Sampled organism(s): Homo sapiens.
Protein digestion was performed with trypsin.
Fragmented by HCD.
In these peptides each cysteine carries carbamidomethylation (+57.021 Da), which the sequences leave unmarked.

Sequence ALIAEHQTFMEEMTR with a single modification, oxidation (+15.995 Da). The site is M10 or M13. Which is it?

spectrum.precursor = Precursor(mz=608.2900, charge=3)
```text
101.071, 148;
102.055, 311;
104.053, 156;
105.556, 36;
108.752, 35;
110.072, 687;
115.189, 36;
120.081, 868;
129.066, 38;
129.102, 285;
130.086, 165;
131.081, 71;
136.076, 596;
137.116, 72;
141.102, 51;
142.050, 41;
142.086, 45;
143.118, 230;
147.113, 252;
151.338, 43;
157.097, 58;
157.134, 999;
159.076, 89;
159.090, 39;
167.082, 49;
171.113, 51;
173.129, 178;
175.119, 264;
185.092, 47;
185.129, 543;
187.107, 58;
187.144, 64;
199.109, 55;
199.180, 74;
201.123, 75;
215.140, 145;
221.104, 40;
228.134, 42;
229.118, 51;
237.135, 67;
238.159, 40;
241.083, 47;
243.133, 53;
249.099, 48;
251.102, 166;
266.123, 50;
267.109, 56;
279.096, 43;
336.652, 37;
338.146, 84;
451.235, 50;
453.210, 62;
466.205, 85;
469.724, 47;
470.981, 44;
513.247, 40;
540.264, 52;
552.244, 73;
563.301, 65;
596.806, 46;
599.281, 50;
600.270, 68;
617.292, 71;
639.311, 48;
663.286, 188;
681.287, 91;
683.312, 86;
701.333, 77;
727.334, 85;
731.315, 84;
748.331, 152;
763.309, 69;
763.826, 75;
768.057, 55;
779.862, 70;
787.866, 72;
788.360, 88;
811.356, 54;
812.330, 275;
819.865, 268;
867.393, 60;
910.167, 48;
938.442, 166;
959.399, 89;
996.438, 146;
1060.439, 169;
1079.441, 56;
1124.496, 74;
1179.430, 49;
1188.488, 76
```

Site: M13. Peptide: ALIAEHQTFMEEM(+15.99)TR. The signal assigned to y4 at 552.244 and y5 at 681.287 is compatible with M13 and not with M10.

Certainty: 0.99
Fragment annotation: 101.071 [immonium Q] | 102.055 [immonium E] | 104.053 [immonium M] | 110.072 [immonium H] | 120.081 [immonium F] | 157.134 [a2] | 175.119 [y1] | 185.129 [b2] | 249.099 [int(EH-H2O)] | 266.123 [int(HQ)] | 267.109 [int(EH)] | 338.146 [int(AEH)] | 466.205 [int(AEHQ)] | 552.244 [y4] | 617.292 [y5-CH4SO] | 663.286 [y10^2] | 681.287 [y5] | 748.331 [y6-CH4SO] | 787.866 [y13-CH4SO^2] | 811.356 [y13-NH3^2] | 812.330 [y6] | 819.865 [y13^2] | 867.393 [y14-H2O^2] | 959.399 [y7] | 1060.439 [y8] | 1188.488 [y9]